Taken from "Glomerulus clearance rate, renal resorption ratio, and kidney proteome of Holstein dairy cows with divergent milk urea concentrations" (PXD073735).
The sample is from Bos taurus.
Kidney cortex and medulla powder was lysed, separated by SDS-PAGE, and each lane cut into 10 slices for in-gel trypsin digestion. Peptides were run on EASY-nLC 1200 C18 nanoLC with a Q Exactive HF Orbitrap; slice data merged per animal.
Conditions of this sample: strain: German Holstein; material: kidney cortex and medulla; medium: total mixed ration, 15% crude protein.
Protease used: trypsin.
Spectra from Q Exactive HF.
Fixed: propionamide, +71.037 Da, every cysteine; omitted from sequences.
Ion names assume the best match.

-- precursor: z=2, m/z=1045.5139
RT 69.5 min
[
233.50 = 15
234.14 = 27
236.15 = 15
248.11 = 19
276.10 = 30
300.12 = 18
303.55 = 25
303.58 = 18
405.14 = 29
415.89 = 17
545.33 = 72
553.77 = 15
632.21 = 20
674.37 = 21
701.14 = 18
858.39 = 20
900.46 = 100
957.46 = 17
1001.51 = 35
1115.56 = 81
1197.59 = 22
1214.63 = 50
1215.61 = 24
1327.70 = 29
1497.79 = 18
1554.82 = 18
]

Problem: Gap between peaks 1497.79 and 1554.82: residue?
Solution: The match is glycine (G): gap 57.03, residue mass 57.02.

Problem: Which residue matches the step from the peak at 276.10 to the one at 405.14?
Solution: The two peaks differ by 129.04; this matches glutamate (E), residue mass 129.04.

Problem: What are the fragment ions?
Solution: 234.14 [y2], 545.33 [y5], 674.37 [y6], 900.46 [y8], 1001.51 [y9], 1115.56 [y10], 1214.63 [y11], 1327.70 [y12], 1497.79 [y14], 1554.82 [y15], 276.10 [b2], 405.14 [b3], 1197.59 [y11-NH3], 632.21 [b6-H2O], 858.39 [b8-H2O], 957.46 [b9-H2O], 248.11 [a2]

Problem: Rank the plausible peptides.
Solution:
* TCEMGGLLVNTPEEPTLSK - firm